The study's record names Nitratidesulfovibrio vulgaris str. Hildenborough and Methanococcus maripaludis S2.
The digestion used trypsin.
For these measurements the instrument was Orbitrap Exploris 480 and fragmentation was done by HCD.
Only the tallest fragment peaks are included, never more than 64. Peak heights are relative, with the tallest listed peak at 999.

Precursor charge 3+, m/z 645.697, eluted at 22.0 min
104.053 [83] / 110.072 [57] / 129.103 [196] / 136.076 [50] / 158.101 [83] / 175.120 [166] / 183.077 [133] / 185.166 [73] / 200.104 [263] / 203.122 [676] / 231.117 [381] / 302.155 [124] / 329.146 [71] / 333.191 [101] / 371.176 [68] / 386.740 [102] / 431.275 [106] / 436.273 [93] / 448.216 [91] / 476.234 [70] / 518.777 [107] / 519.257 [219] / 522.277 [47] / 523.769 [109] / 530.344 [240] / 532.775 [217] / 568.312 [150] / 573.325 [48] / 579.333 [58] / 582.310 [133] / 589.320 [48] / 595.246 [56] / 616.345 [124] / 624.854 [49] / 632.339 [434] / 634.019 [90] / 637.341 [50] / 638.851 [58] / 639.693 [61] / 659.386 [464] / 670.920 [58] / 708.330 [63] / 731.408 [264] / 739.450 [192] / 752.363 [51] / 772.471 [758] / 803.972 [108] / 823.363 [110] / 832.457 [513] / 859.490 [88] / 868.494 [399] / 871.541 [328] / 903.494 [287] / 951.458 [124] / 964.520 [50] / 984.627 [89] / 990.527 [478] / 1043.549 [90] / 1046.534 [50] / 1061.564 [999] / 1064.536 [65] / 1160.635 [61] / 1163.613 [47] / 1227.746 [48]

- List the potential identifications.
  AQEEHLDKLVLEVQKR
Probability: 0.99
Other possibilities: nothing close

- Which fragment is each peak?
  175.120 = y1 | 431.275 = y3 | 530.344 = y4 | 659.386 = y5 | 772.471 = y6 | 386.740 = y6(2+) | 871.541 = y7 | 436.273 = y7(2+) | 984.627 = y8 | 1227.746 = y10 | 670.920 = y11(2+) | 739.450 = y12(2+) | 803.972 = y13(2+) | 868.494 = y14(2+) | 579.333 = y14(3+) | 200.104 = b2 | 329.146 = b3 | 595.246 = b5 | 708.330 = b6 | 823.363 = b7 | 951.458 = b8 | 476.234 = b8(2+) | 1064.536 = b9 | 532.775 = b9(2+) | 1163.613 = b10 | 582.310 = b10(2+) | 638.851 = b11(2+) | 859.490 = y14-H2O(2+) | 183.077 = b2-NH3 | 1046.534 = b9-H2O | 523.769 = b9-H2O(2+) | 639.693 = p-H2O(3+) | 110.072 = imm(H)
Apparently also in the isolation window: MVASATVLADSAR (2+), giving 231.117 = b2 | 302.155 = b3 | 333.191 = y3 | 448.216 = y4 | 519.257 = y5 | 632.339 = y6 | 731.408 = y7 | 832.457 = y8 | 903.494 = y9 | 990.527 = y10 | 1061.564 = y11 | 1160.635 = y12